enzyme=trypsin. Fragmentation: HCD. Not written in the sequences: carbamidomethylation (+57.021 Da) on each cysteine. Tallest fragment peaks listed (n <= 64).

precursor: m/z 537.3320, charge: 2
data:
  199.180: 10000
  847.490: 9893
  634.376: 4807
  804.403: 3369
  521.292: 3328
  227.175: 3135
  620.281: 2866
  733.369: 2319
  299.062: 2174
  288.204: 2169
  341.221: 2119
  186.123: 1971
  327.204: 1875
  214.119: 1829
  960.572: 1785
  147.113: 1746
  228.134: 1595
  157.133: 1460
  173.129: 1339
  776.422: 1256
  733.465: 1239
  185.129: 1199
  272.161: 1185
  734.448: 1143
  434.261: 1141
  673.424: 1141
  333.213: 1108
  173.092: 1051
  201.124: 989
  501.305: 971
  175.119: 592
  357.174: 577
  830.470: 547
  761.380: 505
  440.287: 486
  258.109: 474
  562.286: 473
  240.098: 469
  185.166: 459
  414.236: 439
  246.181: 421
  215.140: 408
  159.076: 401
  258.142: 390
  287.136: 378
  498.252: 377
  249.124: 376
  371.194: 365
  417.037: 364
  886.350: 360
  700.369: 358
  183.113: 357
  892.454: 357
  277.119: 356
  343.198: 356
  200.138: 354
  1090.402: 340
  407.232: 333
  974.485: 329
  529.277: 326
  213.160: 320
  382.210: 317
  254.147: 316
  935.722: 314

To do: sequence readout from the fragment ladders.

The precursor m/z of 537.3320 at charge 2+ translates to a neutral mass of 1072.649 Da.

Start at 19.018 (water plus a proton) and follow the y series from the C-terminus:
y1 147.113: +128.095 = K
y2 246.181: +99.068 = V
y3 333.213: +87.032 = S
y4 434.261: +101.048 = T
y5 521.292: +87.031 = S
y6 634.376: +113.084 = L/I
y8 847.490: +213.114 = a gap that fits G + R, or N + V (order open)
y9 960.572: +113.082 = L/I
Delta (MH+ - last y): 113.08 = L/I

b ladder, starting at 1.007 for a proton, read from the N-terminus:
b2 227.175: +226.168 = tentatively L/I + L/I
b3 341.221: +114.046 = N
b4 440.287: +99.066 = V

Calculated mass 1072.649 Da; matched peptide IINVISTSVK. The steps do not tell L from I, so the letters chosen there are not shown by the ladders.

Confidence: firm
Ions assigned: 147.113 = y1, 246.181 = y2, 333.213 = y3, 434.261 = y4, 521.292 = y5, 634.376 = y6, 847.490 = y8, 960.572 = y9, 227.175 = b2, 341.221 = b3, 440.287 = b4, 199.180 = a2, 173.129 = IS-28 internal, 183.113 = IS-18 internal, 185.166 = VI-28 internal, 186.123 = NV-28 internal, 200.138 = IN-28 internal, 201.124 = IS internal, 213.160 = VI internal, 214.119 = NV internal, 228.134 = IN internal, 327.204 = INV internal, 414.236 = NVIS internal